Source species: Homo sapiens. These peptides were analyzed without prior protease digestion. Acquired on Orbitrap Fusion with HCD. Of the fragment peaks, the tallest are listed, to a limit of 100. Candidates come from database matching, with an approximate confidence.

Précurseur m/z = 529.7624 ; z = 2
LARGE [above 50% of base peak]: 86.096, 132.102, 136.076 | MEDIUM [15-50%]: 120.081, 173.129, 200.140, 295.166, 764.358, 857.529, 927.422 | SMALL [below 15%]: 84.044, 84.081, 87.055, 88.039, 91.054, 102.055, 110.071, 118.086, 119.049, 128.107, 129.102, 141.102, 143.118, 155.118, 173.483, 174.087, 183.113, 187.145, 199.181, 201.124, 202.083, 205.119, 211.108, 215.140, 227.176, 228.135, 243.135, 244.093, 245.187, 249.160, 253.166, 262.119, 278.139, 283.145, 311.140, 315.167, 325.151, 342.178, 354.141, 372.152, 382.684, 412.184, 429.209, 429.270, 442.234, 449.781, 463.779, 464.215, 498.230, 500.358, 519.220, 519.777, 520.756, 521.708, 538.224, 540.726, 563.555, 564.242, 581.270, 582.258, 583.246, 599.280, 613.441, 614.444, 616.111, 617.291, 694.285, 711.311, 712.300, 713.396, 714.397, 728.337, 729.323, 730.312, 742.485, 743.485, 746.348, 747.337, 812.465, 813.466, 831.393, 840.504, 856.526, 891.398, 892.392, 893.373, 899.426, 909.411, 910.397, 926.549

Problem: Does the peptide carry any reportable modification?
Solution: Modifications to report: none.

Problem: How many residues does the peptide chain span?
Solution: 9 amino acid residues.

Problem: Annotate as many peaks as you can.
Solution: 132.102 y1 +I, 295.166 y2 +Y, 442.234 y3 +F, 831.393 y7, 228.135 b2 +NL, 342.178 b3 +N, 429.209 b4 +S, 617.291 b6 +ST, 764.358 b7 +F, 927.422 b8 +Y, 211.108 b2-NH3, 325.151 b3-NH3, 412.184 b4-NH3, 498.230 b5-H2O, 599.280 b6-H2O, 746.348 b7-H2O, 747.337 b7-NH3, 909.411 b8-H2O, 910.397 b8-NH3, 87.055 a1, 200.140 a2, 899.426 a8, 520.756 precursor-H2O^2+, 174.087 int NS-CO, 202.083 int NS, 283.145 int FY-CO, 311.140 int FY, 86.096 imm L/I, 120.081 imm F, 136.076 imm Y

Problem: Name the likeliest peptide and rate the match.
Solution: NLNSSTFYI, confident, 99%
Looks chimeric with: SLNELRVLL (2+), giving 201.124 b2, 245.187 y2, 315.167 b3, 500.358 y4, 613.441 y5, 713.396 b6, 742.485 y6, 812.465 b7, 856.526 y7